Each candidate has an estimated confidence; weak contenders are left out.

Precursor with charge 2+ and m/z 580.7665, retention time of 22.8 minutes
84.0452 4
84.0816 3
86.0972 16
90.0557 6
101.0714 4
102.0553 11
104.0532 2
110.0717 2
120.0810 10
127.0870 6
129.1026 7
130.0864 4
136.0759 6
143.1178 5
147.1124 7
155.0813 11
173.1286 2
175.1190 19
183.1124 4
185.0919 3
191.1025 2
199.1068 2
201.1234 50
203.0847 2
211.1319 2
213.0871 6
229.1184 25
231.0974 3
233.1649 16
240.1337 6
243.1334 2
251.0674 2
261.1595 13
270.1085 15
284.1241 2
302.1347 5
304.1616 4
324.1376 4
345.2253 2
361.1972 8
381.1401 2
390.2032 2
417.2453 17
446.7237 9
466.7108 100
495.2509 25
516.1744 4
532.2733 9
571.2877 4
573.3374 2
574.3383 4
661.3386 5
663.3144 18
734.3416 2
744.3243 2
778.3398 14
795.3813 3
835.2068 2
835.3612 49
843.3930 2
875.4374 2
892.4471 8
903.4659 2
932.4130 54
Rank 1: VEPGDMDLER
Confidence: 0.99
Modified residues: none
Chemical formula: C47H77N13O19S
Calculated monoisotopic mass: 1159.5179 Da
Precursor error: +0.4 ppm
From protein: Membrane protein (MXAN_1583, Q1DBY8)
Residues: 82-91
Order not fixed by the main ion series: V1-E2
Ion assignments:
- 466.7108: y8²⁺
- 932.4130: y8
- 201.1234: a2
- 835.3612: y7
- 229.1184: b2
- 175.1190: y1
- 663.3144: y5
- 417.2453: y3
- 86.0972: immonium L/I
- 270.1085: int. PGD
- 778.3398: y6
- 155.0813: int. PG
- 102.0553: immonium E
- 532.2733: y4
- 127.0870: int. PG-CO
- 516.1744: int. PGDMD
- 84.0452: immonium E-H2O
- 304.1616: y2
- 284.1241: int. EPG
- 104.0532: immonium M
- 243.1334: int. LE

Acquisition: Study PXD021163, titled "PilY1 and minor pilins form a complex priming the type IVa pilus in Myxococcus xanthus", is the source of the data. The sample derives from Myxococcus xanthus DK 1622. Recorded for this sample: strain: DK1622 derivative. Proteolytic enzyme: trypsin. The mass spectrometer used for acquisition was Q Exactive.